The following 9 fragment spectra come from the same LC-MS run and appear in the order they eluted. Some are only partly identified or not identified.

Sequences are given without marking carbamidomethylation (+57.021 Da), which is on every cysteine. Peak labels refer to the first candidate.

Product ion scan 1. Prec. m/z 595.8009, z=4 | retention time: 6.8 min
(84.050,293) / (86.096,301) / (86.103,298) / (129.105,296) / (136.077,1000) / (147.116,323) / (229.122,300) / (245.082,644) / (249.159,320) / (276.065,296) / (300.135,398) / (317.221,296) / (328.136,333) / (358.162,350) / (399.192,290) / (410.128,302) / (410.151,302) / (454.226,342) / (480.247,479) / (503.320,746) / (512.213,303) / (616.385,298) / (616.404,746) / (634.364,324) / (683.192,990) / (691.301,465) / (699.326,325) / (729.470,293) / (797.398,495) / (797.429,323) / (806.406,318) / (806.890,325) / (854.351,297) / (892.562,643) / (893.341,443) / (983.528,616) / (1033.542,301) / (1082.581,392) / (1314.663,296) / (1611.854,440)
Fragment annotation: {"y4": 503.320, "y5": 634.364, "y6": 797.429, "y8": 983.528, "y9": 1082.581, "y11": 1314.663, "y14++": 806.406, "b3": 358.162, "y14-H2O++": 797.398, "PEAT internal": 399.192, "imm. L/I": 86.096, "imm. Y": 136.077}
Matches:
#1 EDIIAQVPEATMVSVYMDLKK, probability 0.90

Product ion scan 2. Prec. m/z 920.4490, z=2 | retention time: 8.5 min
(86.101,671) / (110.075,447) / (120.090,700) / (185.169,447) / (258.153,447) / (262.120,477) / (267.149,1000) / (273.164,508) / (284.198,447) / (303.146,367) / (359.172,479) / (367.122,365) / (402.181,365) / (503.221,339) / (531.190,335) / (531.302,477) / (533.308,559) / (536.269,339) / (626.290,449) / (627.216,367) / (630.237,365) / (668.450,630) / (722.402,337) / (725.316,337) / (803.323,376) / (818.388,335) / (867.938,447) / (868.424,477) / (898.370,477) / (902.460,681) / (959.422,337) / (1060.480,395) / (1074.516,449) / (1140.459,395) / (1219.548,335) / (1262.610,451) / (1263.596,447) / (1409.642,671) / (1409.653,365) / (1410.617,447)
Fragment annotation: {"y9": 902.460, "y13": 1262.610, "y14": 1409.653, "b3": 284.198}
Matches:
#1 IGIFFGTDSGNAEAIAEK, probability 0.60
#2 something unlisted, probability 0.40

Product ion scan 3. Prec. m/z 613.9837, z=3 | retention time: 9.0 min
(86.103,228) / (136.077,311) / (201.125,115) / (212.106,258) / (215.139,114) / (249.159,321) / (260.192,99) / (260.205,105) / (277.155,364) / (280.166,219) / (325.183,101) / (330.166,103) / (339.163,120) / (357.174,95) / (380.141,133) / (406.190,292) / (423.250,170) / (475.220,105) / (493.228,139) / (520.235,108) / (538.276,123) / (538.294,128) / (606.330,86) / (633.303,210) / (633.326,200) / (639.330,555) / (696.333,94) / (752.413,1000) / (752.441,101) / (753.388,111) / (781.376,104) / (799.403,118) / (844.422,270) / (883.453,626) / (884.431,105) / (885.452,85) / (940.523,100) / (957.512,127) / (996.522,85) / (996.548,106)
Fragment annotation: {"y2": 260.192, "y4": 538.294, "y5": 639.330, "y6": 752.413, "y7": 883.453, "y8": 996.548, "b2": 277.155, "b3": 406.190, "b5": 633.326, "b7": 844.422, "b8": 957.512, "a2": 249.159, "LT internal": 215.139, "LTD internal": 330.166, "ELN internal": 357.174, "LTDY internal": 493.228, "imm. Y": 136.077}
Matches:
#1 YLELNPNLMLTDYLK, probability 0.99

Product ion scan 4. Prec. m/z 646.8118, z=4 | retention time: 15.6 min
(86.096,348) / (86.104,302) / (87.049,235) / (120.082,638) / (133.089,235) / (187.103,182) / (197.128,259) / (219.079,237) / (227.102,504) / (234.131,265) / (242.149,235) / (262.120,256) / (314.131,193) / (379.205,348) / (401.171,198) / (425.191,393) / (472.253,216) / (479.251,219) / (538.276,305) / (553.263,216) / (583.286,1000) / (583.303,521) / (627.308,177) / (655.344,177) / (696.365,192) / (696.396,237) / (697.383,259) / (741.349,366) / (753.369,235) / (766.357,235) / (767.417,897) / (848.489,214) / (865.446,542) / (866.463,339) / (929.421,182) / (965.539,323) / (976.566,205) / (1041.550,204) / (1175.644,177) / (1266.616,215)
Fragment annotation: {"y3": 379.205, "y5": 583.303, "y6": 696.396, "y7": 767.417, "b2": 242.149, "PES internal": 314.131, "imm. L/I": 86.096, "imm. F": 120.082}
Matches:
#1 LQLNDCALNFEPESSVALGFGFR, probability 0.60
#2 something unlisted, probability 0.40

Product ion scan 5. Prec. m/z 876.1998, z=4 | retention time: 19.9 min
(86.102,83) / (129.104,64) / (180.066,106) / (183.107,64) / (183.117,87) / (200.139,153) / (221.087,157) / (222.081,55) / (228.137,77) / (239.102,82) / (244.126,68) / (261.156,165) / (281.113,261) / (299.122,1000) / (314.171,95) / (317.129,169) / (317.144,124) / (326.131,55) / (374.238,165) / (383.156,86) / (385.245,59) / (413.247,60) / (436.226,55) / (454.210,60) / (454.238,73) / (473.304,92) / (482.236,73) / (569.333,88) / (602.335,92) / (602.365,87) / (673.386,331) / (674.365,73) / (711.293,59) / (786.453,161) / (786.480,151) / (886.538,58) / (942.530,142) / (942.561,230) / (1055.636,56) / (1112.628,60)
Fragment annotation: -
Matches: no reliable match

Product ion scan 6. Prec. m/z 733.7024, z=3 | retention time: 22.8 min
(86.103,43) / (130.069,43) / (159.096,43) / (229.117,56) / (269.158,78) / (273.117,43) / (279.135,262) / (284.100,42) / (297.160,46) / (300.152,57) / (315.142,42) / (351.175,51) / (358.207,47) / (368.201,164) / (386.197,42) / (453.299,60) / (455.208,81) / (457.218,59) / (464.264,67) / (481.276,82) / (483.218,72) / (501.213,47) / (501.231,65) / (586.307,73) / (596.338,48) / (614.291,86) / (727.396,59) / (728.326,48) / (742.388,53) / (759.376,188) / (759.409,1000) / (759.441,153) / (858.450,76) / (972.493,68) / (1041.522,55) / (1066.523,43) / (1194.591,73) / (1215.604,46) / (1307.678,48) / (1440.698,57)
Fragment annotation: {"y7": 759.409, "y11++": 586.307, "b3-H2O": 297.160}
Matches:
#1 LSNDEIKDLLNNAEIPTSGR, probability 0.50
#2 AMGDFSKVEQALADLKNFSK, probability 0.05
#3 something unlisted, probability 0.45
Different peptides fit this precursor.

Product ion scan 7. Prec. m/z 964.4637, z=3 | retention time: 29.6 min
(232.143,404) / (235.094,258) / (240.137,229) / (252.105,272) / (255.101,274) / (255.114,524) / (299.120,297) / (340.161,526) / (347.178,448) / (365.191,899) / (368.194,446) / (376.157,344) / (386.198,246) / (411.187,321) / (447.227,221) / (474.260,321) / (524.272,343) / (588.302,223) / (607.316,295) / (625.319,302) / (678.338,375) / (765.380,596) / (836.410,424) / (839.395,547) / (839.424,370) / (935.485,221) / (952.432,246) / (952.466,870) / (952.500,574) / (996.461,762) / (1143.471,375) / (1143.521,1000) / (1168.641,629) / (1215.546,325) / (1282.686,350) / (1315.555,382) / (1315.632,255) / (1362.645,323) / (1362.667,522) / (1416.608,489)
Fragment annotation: {"y2": 232.143, "y4": 474.260, "y6": 678.338, "y7": 765.380, "y8": 836.410, "y9": 996.461, "y10": 1143.521, "y12": 1315.632, "b2": 252.105, "b3": 365.191, "b5": 625.319, "b7": 839.395, "b8": 952.500, "b13": 1362.667, "b16++": 839.424, "b3-H2O": 347.178, "PGAN internal": 340.161, "PYDVL internal": 588.302}
Matches:
#1 HNIPYDVLPGANALTTAFCASGFLEGR, probability 0.99

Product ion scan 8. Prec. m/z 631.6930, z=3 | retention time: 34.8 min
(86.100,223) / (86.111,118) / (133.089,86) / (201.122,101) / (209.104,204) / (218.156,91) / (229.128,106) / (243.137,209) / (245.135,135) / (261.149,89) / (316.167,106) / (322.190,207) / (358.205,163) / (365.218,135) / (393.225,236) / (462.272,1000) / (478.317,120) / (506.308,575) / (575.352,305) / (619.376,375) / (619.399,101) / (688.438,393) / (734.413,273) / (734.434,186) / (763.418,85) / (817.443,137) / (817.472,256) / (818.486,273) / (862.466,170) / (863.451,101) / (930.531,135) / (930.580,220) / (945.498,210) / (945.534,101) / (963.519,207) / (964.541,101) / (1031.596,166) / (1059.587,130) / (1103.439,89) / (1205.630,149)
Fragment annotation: {"y3": 365.218, "y4": 462.272, "y5": 575.352, "y6": 688.438, "y7": 817.472, "y8": 930.580, "y9": 1031.596, "b2": 209.104, "b3": 322.190, "b4": 393.225, "b5": 506.308, "b6": 619.399, "b7": 734.413, "b8": 862.466, "b9": 963.519, "b11": 1205.630, "y2-NH3": 201.122, "b9-H2O": 945.498, "b10-NH3": 1059.587, "PFA internal": 316.167}
Matches:
#1 AHLAIIDQTLELLPFAK, probability 0.99

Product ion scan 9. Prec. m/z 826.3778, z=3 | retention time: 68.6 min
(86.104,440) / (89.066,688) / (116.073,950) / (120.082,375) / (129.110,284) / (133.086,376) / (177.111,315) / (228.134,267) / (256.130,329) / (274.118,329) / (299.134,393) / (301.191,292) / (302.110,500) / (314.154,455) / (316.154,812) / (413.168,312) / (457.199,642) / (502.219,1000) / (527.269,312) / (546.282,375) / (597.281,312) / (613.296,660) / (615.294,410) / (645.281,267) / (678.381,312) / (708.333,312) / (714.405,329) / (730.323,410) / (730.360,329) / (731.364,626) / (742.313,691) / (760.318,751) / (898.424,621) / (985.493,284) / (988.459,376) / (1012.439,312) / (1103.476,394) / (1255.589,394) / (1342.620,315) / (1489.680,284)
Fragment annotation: -
Matches: none found

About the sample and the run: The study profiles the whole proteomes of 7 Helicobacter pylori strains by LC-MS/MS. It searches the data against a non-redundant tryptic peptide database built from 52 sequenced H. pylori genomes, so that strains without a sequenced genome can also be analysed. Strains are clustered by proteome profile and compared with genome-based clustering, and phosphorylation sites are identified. Recorded for this sample: organism: Helicobacter pylori. The protein sample was treated with trypsin for digestion.